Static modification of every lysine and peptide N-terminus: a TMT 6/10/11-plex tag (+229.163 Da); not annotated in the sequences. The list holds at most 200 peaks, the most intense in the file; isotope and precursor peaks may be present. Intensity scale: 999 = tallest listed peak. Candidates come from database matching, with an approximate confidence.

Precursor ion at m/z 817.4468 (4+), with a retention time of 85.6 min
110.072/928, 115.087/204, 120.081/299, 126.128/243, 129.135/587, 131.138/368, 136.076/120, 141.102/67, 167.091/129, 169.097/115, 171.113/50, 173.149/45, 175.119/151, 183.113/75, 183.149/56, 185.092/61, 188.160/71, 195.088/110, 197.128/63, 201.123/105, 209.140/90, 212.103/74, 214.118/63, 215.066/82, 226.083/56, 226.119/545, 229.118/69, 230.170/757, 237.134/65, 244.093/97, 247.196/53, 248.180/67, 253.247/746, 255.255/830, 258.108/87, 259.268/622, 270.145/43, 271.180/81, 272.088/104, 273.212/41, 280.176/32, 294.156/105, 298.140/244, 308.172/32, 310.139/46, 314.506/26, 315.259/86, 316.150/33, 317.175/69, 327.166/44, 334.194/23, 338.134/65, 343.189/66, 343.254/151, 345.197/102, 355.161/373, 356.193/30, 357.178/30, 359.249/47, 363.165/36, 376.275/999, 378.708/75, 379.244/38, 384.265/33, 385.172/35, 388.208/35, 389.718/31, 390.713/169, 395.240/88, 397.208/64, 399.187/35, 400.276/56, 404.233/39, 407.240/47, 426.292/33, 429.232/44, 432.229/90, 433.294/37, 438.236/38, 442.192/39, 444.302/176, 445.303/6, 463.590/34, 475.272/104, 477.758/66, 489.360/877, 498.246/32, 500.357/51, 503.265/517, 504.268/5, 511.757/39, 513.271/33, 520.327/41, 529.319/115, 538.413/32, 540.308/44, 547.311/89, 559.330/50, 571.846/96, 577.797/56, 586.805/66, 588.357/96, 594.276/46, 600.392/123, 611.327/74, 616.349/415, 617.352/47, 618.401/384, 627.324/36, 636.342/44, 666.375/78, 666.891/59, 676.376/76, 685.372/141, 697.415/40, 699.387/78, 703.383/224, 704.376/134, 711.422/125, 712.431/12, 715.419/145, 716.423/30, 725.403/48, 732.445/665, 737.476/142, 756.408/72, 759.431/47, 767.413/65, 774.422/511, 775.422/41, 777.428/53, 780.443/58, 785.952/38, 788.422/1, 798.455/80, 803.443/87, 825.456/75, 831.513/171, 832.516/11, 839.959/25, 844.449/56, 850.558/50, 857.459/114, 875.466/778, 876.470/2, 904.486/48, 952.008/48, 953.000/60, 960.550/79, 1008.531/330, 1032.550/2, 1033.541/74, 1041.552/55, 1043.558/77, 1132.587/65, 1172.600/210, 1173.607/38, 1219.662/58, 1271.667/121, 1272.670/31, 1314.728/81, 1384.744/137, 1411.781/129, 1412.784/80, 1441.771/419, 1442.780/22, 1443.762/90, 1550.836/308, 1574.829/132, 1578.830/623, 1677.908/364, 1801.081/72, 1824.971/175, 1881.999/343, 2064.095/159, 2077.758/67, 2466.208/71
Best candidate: DSAISATPAEVLGHVFGLSPQEVNELK
Chance of being right: 99%
Formula: C140[13C]8H238N34[15N]2O46
Calculated monoisotopic mass: 3265.7600 Da
Precursor mass error: -0.6 ppm
Bonds covered: 23 of 26
From protein: Cupin type-1 domain-containing protein (KIW84_032049, A0A9D4XTC5)
Residues: 517-543
Species: Pisum sativum
Assigned peaks:
376.275 → y1
489.360 → y2
618.401 → y3
732.445 → y4
831.513 → y5
960.550 → y6
345.197 → b1
432.229 → b2
503.265 → b3
616.349 → b4
703.383 → b5
774.422 → b6
875.466 → b7
1043.558 → b9
1172.600 → b10
1271.667 → b11
1384.744 → b12
1441.771 → b13
1578.830 → b14
1677.908 → b15
1824.971 → b16
1881.999 → b17
1041.552 → b19(2+)
359.249 → y1-17
600.392 → y3-18
715.419 → y4-17
685.372 → b5-18
756.408 → b6-18
857.459 → b7-18
2064.095 → b19-18
1032.550 → b19-18(2+)
404.233 → a2
475.272 → a3
588.357 → a4
1550.836 → a14
141.102 → PA-28 internal
167.091 → GH-28 internal
169.097 → PA internal
171.113 → LG internal
183.113 → IS-18 internal
185.092 → SP internal
195.088 → GH internal
201.123 → IS internal
209.140 → HV-28 internal
214.118 → VN internal
226.083 → NE-18 internal
226.119 → PQ internal
229.118 → EV internal
237.134 → HV internal
244.093 → NE internal
258.108 → QE internal
270.145 → ATP internal
294.156 → GHV internal
298.140 → PAE internal
308.172 → LGH internal
355.161 → PQE internal
357.178 → QEV internal
397.208 → PAEV internal
399.187 → TPAE internal
407.240 → VLGH internal
442.192 → SPQE internal
110.072 → imm H
120.081 → imm F
230.170 → whole tag
126.128 → reporter
129.135 → reporter
131.138 → reporter
504.268 → b3 iso1
617.352 → b4 iso1
716.423 → y4-17 iso1
775.422 → b6 iso1
832.516 → y5 iso1
876.470 → b7 iso1
1173.607 → b10 iso1
1272.670 → b11 iso1
1442.780 → b13 iso1

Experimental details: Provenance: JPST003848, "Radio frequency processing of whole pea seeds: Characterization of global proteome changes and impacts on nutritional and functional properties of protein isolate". Sampled organism(s): Lathyrus oleraceus subsp. oleraceus. Protein isolate from pea seeds, TMT labelling, fractionation into 8 fractions per plex, LC-MS/MS on Q Exactive. Conditions of this sample: material: seed protein isolate. For digestion, trypsin was used. Instrument of acquisition: Q Exactive.